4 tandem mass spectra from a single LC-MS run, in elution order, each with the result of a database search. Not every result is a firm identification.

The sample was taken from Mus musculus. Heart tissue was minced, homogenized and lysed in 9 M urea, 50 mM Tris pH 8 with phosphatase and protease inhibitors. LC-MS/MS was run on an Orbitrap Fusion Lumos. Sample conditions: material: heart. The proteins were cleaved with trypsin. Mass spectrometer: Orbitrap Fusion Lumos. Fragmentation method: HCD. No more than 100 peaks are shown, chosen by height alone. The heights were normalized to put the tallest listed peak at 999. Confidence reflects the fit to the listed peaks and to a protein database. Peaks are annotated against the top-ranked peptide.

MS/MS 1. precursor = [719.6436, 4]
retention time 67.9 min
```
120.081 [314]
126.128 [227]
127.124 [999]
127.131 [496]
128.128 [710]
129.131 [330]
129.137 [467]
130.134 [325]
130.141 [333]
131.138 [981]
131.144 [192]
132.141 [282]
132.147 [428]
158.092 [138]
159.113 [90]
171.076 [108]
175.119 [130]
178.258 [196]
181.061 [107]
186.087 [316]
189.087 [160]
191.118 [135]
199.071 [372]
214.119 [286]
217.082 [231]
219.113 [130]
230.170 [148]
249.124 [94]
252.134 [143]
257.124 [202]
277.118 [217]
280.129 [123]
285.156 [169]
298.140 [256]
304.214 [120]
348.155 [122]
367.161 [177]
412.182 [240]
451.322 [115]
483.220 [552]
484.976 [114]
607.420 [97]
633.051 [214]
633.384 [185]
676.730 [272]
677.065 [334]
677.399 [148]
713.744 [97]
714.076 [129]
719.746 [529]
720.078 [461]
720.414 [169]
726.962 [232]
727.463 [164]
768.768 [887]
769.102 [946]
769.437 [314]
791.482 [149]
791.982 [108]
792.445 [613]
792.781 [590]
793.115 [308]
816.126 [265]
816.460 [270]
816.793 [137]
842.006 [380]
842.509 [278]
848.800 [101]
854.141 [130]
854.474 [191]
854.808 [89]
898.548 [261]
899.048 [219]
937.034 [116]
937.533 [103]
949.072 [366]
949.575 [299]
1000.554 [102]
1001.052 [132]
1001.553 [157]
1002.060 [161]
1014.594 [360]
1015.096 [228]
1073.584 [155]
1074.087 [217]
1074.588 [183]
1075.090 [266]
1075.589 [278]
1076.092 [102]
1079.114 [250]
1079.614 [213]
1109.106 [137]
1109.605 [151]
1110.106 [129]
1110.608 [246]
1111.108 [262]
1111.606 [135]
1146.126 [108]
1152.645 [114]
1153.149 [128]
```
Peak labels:
127.124  tag reporter
131.138  tag reporter
769.102  y14+++ iso1
768.768  y14+++
128.128  tag reporter
792.445  y15+++
792.781  y15+++ iso1
483.220  b5-H2O
127.131  tag reporter
129.137  tag reporter
132.147  tag reporter
842.006  y9++
199.071  b2-H2O
949.072  y11++
1014.594  y12++
677.065  y12+++ iso1
130.141  tag reporter
129.131  tag reporter
130.134  tag reporter
186.087  NA internal
769.437  y14+++ iso2
120.081  F immonium
793.115  y15+++ iso2
949.575  y11++ iso1
214.119  VN internal
132.141  tag reporter
842.509  y9++ iso1
676.730  y12+++
816.460  y16+++ iso1
816.126  y16+++
898.548  y10++
298.140  b3-H2O
1079.114  y13++
412.182  b4-H2O
726.962  y7++
217.082  b2
1015.096  y12++ iso1
126.128  tag reporter
899.048  y10++ iso1
277.118  FE internal
633.051  y11+++
1079.614  y13++ iso1
257.124  NAA internal
131.144  tag reporter
854.474  y17+++ iso1
633.384  y11+++ iso1
285.156  VNA internal
727.463  y7++ iso1
189.087  a2
791.482  y8++
677.399  y12+++ iso2
158.092  y1-NH3
816.793  y16+++ iso2
191.118  AF-CO internal
219.113  AF internal
854.141  y17+++
175.119  y1
1153.149  y14++ iso1
348.155  AFE internal
304.214  y2++
1152.645  y14++
484.976  y7+++
791.982  y8++ iso1
607.420  y2
249.124  FE-CO internal
854.808  y17+++ iso2
Top hit: ESVNAAFEMTLTEGNK[+304.2071]LEK[+304.2071]R, 99%

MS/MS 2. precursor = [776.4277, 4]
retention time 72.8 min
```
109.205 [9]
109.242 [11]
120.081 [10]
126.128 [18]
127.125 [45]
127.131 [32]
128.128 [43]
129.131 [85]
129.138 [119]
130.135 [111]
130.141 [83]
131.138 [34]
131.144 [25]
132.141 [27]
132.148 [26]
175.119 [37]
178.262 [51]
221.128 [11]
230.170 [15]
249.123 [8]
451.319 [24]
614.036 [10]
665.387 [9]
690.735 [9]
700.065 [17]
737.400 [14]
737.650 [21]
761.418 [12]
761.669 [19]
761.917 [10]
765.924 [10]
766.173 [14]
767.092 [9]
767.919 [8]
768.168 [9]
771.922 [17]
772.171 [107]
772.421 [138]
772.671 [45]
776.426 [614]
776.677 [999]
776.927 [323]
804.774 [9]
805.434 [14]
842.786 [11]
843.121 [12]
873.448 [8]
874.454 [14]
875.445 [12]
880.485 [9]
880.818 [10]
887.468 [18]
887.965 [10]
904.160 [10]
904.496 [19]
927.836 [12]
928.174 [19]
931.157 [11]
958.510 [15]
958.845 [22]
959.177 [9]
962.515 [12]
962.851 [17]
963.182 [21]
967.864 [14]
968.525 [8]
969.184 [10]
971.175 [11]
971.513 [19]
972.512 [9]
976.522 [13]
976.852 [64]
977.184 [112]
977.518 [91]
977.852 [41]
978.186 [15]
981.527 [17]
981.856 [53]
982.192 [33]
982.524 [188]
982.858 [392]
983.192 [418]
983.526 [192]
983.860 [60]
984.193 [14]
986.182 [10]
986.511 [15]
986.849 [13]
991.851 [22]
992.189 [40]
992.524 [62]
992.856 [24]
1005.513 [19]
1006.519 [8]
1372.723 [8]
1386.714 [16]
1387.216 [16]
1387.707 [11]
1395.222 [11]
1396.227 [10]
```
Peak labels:
776.677  precursor++++ iso1
776.426  precursor++++
776.927  precursor++++ iso2
772.421  precursor-NH3++++ iso1
129.138  tag reporter
130.135  tag reporter
772.171  precursor-NH3++++
129.131  tag reporter
130.141  tag reporter
127.125  tag reporter
772.671  precursor-NH3++++ iso2
128.128  tag reporter
175.119  y1
131.138  tag reporter
127.131  tag reporter
132.141  tag reporter
132.148  tag reporter
131.144  tag reporter
928.174  b19+++ iso1
1005.513  y9
904.496  b18+++ iso1
887.468  y15++
126.128  tag reporter
771.922  precursor-H2O++++
700.065  b12+++
805.434  y7
927.836  b19+++
843.121  b16+++ iso1
842.786  b16+++
904.160  b18+++
614.036  b10+++
887.965  y15++ iso1
880.818  b17+++ iso1
120.081  F immonium
804.774  b15+++
880.485  b17+++
665.387  b6++
1006.519  y9 iso1
Top hit: [+304.2071]-AK[+304.2071]LQEEIQLREEAENNLAAFR with a sodium ion in place of a proton (+21.982 Da) (unlocalised), 90%

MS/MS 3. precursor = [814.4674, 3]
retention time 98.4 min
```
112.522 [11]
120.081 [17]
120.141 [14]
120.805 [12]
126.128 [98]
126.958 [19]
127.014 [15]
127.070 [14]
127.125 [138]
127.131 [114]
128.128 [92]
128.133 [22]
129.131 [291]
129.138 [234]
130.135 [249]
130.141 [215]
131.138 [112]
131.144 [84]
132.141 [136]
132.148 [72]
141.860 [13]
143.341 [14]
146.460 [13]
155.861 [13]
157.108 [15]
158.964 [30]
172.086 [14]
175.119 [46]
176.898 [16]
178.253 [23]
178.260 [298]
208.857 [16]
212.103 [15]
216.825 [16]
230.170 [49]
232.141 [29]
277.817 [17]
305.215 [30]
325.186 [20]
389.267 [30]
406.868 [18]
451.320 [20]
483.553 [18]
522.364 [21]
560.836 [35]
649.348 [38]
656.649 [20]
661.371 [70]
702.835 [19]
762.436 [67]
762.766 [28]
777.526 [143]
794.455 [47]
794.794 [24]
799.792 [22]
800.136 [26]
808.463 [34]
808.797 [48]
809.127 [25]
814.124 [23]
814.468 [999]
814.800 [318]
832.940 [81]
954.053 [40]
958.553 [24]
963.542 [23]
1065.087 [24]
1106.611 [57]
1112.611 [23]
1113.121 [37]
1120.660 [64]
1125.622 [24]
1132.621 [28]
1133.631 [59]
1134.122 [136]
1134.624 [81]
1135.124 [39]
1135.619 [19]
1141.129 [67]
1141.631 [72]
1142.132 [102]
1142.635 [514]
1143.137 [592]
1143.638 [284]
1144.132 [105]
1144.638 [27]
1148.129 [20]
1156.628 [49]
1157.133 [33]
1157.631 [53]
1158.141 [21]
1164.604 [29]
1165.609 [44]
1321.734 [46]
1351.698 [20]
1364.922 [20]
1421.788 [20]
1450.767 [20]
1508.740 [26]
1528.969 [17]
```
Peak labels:
814.468  precursor+++
814.800  precursor+++ iso1
129.131  tag reporter
130.135  tag reporter
129.138  tag reporter
130.141  tag reporter
777.526  y4
127.125  tag reporter
132.141  tag reporter
127.131  tag reporter
131.138  tag reporter
126.128  tag reporter
128.128  tag reporter
131.144  tag reporter
132.148  tag reporter
1120.660  y7
808.797  precursor-H2O+++ iso1
1321.734  b9
175.119  y1
954.053  y14++
649.348  b3
560.836  y7++
808.463  precursor-H2O+++
305.215  tag ion
389.267  y4++
232.141  y2
809.127  precursor-H2O+++ iso2
958.553  b6
1125.622  b15-NH3++
128.133  tag reporter
325.186  NPL internal
1450.767  b10
157.108  y1-H2O
Top hit: [+304.2071]-TENPLVLIDEVDK[+304.2071]IGR + a sodium ion in place of a proton (+21.982 Da) (site open), 90%

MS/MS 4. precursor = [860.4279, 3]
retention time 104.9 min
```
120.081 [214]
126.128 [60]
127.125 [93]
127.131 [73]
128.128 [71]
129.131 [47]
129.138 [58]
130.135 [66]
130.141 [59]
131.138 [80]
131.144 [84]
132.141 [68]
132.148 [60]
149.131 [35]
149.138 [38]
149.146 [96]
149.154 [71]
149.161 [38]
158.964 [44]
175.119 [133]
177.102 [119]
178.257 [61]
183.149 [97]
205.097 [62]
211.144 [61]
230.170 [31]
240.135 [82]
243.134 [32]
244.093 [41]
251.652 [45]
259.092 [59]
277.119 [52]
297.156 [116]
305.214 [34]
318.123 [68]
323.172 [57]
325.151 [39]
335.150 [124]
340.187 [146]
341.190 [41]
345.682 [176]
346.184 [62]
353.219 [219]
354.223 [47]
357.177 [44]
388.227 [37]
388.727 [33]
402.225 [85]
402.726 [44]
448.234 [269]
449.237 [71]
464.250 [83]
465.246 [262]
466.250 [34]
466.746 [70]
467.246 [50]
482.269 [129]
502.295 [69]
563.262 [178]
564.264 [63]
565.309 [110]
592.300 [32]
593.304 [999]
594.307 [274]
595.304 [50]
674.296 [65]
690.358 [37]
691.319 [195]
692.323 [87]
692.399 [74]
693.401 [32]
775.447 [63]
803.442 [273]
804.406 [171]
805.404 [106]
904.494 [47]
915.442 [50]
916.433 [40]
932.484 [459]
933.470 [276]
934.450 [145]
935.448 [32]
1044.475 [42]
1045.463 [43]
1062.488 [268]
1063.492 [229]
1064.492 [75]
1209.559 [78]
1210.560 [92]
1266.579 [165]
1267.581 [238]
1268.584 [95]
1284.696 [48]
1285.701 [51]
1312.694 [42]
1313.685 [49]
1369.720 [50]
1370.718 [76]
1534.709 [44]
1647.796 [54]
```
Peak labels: none made
Top hit: no reliable match